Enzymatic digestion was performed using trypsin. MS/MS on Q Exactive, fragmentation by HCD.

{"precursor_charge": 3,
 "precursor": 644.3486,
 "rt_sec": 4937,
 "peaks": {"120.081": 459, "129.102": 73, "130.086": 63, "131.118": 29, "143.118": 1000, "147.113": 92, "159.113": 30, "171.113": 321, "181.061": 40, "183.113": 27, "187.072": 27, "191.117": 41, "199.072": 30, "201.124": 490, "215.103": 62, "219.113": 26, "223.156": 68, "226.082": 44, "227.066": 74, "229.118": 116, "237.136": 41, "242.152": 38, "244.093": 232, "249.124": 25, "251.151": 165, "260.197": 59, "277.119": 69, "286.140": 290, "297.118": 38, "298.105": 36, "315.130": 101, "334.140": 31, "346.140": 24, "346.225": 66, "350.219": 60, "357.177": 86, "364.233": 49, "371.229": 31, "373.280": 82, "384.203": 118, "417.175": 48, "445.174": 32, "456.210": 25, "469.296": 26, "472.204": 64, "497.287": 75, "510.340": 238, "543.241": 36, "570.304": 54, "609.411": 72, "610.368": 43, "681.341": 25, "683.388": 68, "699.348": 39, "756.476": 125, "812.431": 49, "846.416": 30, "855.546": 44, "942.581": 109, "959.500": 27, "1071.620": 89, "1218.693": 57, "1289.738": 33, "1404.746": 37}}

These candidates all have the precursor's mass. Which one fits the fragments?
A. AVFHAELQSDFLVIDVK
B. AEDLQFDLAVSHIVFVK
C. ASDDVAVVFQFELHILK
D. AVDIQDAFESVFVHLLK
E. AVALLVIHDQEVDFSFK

AVDIQDAFESVFVHLLK, candidate D. b and y ions matched in the spectrum: 2 for A, 1 for B, 4 for C, 14 for D and 3 for E.

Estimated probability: 99%
Identified fragments:
- 147.113: y1
- 260.197: y2
- 373.280: y3
- 510.340: y4
- 609.411: y5
- 756.476: y6
- 855.546: y7
- 942.581: y8
- 1071.620: y9
- 1218.693: y10
- 1289.738: y11
- 1404.746: y12
- 171.113: b2
- 286.140: b3
- 129.102: y1-H2O
- 130.086: y1-NH3
- 143.118: a2
- 187.072: internal DA
- 191.117: internal AF-CO
- 201.124: internal DI-CO
- 215.103: internal VD
- 219.113: internal AF
- 223.156: internal HL-CO
- 229.118: internal DI
- 237.136: internal VH
- 242.152: internal IQ
- 244.093: internal QD
- 249.124: internal FE-CO
- 251.151: internal HL
- 277.119: internal FE
- 315.130: internal QDA
- 334.140: internal DAF
- 350.219: internal VHL
- 357.177: internal DIQ
- 364.233: internal HLL
- 384.203: internal FVH
- 472.204: internal DIQD
- 497.287: internal FVHL
- 120.081: immonium F